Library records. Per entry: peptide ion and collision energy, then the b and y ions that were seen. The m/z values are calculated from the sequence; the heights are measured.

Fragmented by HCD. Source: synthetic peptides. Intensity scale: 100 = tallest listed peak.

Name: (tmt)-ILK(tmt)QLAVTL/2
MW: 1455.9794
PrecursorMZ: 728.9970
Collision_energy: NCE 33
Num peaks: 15
233.15 6 y2
343.25 8 b1
456.34 3 b2
471.33 10 b4 2+
527.87 30 b5 2+
563.39 78 b6 2+
612.93 100 b7 2+
663.45 49 b8 2+
813.60 1 b3
941.65 2 b4
1001.66 2 y7
1054.74 1 b5
1114.74 4 y8
1125.78 2 b6
1224.84 2 b7

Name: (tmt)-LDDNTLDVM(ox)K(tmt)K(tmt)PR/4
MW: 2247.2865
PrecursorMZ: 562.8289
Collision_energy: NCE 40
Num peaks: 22
175.12 16 y1
272.17 21 y2
315.22 5 y3 2+
329.57 12 y4 3+
343.25 22 b1
411.60 19 y6 3+
458.28 42 b2
493.85 6 y4 2+
559.34 6 y10 3+
573.31 100 b3
616.90 4 y6 2+
629.43 4 y3
674.41 8 y7 2+
687.35 62 b4
692.07 3 b12 3+
730.95 4 y8 2+
781.48 1 y9 2+
788.40 36 b5
901.48 6 b6
953.53 3 y12 2+
1016.51 40 b7
1115.58 3 b8

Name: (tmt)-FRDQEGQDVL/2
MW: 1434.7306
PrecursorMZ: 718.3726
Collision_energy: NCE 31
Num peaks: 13
231.17 1 y2
377.24 1 b1
453.24 7 b5 2+
481.75 2 b6 2+
533.34 2 b2
545.78 4 b7 2+
603.29 100 b8 2+
648.37 21 b3
652.83 21 b9 2+
788.38 7 y7
905.47 2 b5
1090.55 2 b7
1205.57 3 b8

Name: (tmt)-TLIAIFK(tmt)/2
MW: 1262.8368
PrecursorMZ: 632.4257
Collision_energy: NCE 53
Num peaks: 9
331.22 100 b1
376.28 21 y1
444.30 68 b2
523.34 18 y2
557.39 36 b3
628.42 19 b4
636.43 4 y3
707.47 4 y4
741.51 1 b5

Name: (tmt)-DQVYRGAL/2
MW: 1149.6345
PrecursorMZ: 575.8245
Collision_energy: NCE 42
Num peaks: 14
132.10 46 y1
203.14 19 y2
260.16 4 y3
345.20 100 b1
416.26 13 y4
446.25 38 b5 2+
473.26 99 b2
474.76 9 b6 2+
510.28 5 b7 2+
572.32 94 b3
579.32 12 y5
678.39 8 y6
735.39 26 b4
806.45 51 y7

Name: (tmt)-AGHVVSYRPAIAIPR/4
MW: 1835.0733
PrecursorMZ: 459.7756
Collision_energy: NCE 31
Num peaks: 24
175.12 5 y1
248.15 41 b3 2+
272.17 5 y2
297.68 14 b4 2+
301.21 2 b1
347.22 3 b5 2+
358.23 17 b2
367.21 1 b8 3+
369.24 1 y7 2+
385.26 1 y3
390.73 1 b6 2+
456.29 5 y4
495.29 67 b3
528.82 6 y9 2+
569.38 2 y5
572.34 72 y10 2+
594.36 4 b4
621.87 100 y11 2+
634.36 2 b10 2+
640.41 1 y6
671.40 24 y12 2+
690.90 1 b11 2+
726.42 5 b12 2+
737.47 11 y7

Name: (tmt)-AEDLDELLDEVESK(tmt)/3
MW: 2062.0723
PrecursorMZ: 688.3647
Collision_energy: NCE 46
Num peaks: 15
232.16 1 y2 2+
301.21 14 b1
376.28 31 y1
430.25 11 b2
463.31 46 y2
545.28 62 b3
592.35 43 y3
658.36 21 b4
691.42 14 y4
773.39 100 b5
820.46 4 y5
902.43 94 b6
935.49 5 y6
1015.51 18 b7
1243.63 4 b9

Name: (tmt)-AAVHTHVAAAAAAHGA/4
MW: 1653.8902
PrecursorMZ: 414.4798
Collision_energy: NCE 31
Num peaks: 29
282.83 13 b6 3+
284.14 1 y3
284.65 2 y7 2+
301.21 4 b1
304.69 4 b4 2+
315.85 8 b7 3+
339.53 14 b8 3+
355.17 22 y4
355.21 5 b5 2+
363.21 5 b9 3+
372.24 12 b2
386.89 2 b10 3+
405.22 1 y10 2+
410.57 2 b11 3+
423.74 100 b6 2+
426.21 12 y5
471.31 13 b3
473.28 36 b7 2+
497.25 17 y6
508.80 32 b8 2+
544.31 21 b9 2+
568.28 17 y7
579.83 14 b10 2+
608.37 10 b4
615.35 17 b11 2+
639.32 17 y8
650.87 3 b12 2+
709.42 15 b5
710.36 5 y9